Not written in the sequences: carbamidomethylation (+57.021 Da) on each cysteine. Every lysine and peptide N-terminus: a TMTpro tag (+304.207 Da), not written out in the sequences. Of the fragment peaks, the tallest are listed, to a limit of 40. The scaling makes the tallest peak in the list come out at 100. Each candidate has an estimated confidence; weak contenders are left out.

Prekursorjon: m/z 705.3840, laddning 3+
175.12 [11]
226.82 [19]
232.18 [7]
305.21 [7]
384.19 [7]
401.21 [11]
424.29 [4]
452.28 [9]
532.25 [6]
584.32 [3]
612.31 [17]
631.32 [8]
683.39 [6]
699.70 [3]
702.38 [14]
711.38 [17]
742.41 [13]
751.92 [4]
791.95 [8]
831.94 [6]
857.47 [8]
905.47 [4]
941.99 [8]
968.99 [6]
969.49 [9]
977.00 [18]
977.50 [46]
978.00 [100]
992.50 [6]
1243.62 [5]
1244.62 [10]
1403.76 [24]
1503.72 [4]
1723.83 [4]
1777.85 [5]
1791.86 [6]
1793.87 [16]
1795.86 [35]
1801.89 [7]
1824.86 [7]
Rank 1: FCVPNKEVMPER
ID confidence: 0.99
Modified residues: only the fixed ones
Formula: C81[13C]14H154N20[15N]4O25S2
Calculated monoisotopic mass: 2113.1309 Da
Precursor error: -0.4 ppm
Share of listed intensity explained: 37%
Bonds covered: 7 of 11
Order not shown by the fragments: P4-E7, P10-E11
Assignments: 1403.76 -> y9 | 711.38 -> b3 | 612.31 -> b2 | 702.38 -> y9 2+ | 742.41 -> b7 2+ | 401.21 -> y3 | 175.12 -> y1 | 452.28 -> b1 | 857.47 -> b9 2+ | 791.95 -> b8 2+ | 631.32 -> y5 | 384.19 -> y3-NH3 | 305.21 -> cleaved tag | 831.94 -> y11 2+ | 683.39 -> a3 | 532.25 -> y4 | 424.29 -> a1 | 751.92 -> y10 2+ | 699.70 -> p-NH3 3+ | 584.32 -> a2

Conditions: The digestion used trypsin. The instrument was Orbitrap Fusion Lumos.